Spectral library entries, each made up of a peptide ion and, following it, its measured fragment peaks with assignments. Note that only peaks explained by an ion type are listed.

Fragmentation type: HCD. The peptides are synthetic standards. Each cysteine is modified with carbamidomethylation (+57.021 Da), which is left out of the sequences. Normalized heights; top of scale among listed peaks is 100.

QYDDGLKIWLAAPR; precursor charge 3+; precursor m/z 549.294
159.092 6 imm(W)
264.134 4 a2
264.169 3 y5^2
272.174 3 y2
275.102 2 b2-17
292.130 2 b2
300.170 2 internal IW
343.208 6 y3
357.208 3 y6^2
390.130 2 b3-17
414.246 21 y4
458.235 2 b8-18^2
477.801 2 y8^2
527.331 14 y5
543.292 100 prec-18^3
551.762 5 b9-17^2
608.307 4 b10-17^2
620.364 9 y11^2
675.268 2 b6-17
677.877 15 y12^2
713.407 6 y6
759.412 3 y13^2
826.487 2 y7
916.439 6 b8-17
1102.523 5 b9-17
Match confidence: secure, 99%